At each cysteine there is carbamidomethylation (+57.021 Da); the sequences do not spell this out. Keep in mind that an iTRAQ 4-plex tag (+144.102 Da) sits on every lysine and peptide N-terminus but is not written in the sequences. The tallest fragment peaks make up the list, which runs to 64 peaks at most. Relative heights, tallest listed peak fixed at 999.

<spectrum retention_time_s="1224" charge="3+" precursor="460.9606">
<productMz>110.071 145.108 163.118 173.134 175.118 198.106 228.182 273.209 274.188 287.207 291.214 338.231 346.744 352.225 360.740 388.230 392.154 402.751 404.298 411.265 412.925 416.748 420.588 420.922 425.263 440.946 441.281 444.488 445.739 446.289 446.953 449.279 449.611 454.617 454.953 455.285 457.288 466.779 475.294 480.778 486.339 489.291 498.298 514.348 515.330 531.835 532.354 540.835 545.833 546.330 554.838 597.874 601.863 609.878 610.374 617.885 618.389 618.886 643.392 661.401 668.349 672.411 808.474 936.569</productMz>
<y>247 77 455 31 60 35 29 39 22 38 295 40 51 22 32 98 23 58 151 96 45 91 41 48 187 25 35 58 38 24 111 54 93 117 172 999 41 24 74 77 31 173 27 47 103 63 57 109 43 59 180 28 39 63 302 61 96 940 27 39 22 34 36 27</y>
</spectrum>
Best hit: RKFEQLK, probability 0.99
Elemental formula: C55[13C]9H109N16[15N]3O14; Theoretical neutral mass: 1379.8614 Da; Mass error: -1.1 ppm; Share of listed intensity explained: 43%; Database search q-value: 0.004; Protein match: Polyadenylate-binding protein 4 (PABPC4, Q13310); Residues: 278-284; Protein's organism: Homo sapiens; Order not shown by the fragments: none
Fragment ions: 145.108 is whole tag | 274.188 is y1-17 | 287.207 is b2(2+) | 291.214 is y1 | 352.225 is b3-17(2+) | 360.740 is b3(2+) | 404.298 is y2 | 416.748 is b4-17(2+) | 425.263 is b4(2+) | 454.953 is p-18(3+) | 455.285 is p-17(3+) | 480.778 is b5-17(2+) | 489.291 is b5(2+) | 514.348 is y3-18 | 515.330 is y3-17 | 531.835 is y6-18(2+) | 532.354 is y3 | 540.835 is y6(2+) | 545.833 is b6(2+) | 546.330 is b6(2+)+i | 643.392 is y4-18 | 661.401 is y4 | 808.474 is y5

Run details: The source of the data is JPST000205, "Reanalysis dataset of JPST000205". Sample source (organism): Homo sapiens. Conditions of this sample: strain: HCT116; material: cells; health: colorectal cancer; itraq mix: metastatic clone (116, 117) vs non-metastatic parent clone (114, 115). The peptides result from digestion with trypsin. These spectra were measured on LTQ Orbitrap Velos.